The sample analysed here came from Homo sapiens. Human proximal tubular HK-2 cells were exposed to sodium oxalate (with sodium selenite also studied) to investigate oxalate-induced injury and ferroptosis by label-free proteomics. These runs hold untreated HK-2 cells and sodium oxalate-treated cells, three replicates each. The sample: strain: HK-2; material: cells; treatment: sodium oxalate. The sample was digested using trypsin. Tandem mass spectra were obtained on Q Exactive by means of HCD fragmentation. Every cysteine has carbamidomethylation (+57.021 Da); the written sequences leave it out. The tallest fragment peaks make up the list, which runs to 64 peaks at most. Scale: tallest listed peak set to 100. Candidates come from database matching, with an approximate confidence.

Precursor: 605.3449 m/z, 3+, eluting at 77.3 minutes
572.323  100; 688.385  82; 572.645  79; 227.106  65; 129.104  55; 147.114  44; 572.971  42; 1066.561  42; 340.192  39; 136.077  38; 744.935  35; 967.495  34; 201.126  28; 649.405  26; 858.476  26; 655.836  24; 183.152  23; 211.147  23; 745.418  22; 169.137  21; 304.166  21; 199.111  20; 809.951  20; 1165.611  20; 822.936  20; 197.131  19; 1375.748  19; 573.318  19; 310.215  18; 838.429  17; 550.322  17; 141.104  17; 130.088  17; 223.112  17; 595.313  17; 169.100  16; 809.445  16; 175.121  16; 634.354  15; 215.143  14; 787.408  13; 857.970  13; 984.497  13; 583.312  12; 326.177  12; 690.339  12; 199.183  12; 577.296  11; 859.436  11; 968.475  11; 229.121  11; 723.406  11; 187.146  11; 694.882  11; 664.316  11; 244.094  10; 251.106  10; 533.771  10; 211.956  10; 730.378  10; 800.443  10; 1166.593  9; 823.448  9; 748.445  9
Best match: VPELPLVVEDKVEGYK
ID confidence: 0.99
Mods: none
Backbone bonds with an ion: 11 of 15
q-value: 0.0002
Protein match: Large ribosomal subunit protein uL4 (RPL4, P36578)
Location: 147-162
Observed mass: 1813.013 Da
Peptide ends: one end was not made by the enzyme
Order not fixed by the main ion series: P5-L6, V12-Y15
Fragment matches:
  147.114 y1 +K
  595.313 y5
  723.406 y6 +K
  838.429 y7 +D
  967.495 y8 +E
  1066.561 y9 +V
  533.771 y9^2
  1165.611 y10 +V
  583.312 y10^2
  1375.748 y12 +PL
  688.385 y12^2
  744.935 y13^2 +L
  809.445 y14^2 +E
  857.970 y15^2 +P
  197.131 b2 +VP
  326.177 b3 +E
  649.405 b6 +LPL
  129.104 y1-H2O
  130.088 y1-NH3
  577.296 y5-H2O
  800.443 y14-H2O^2
  169.137 a2
  310.215 internal PLV
  136.077 imm Y
  809.951 y14^2 M+1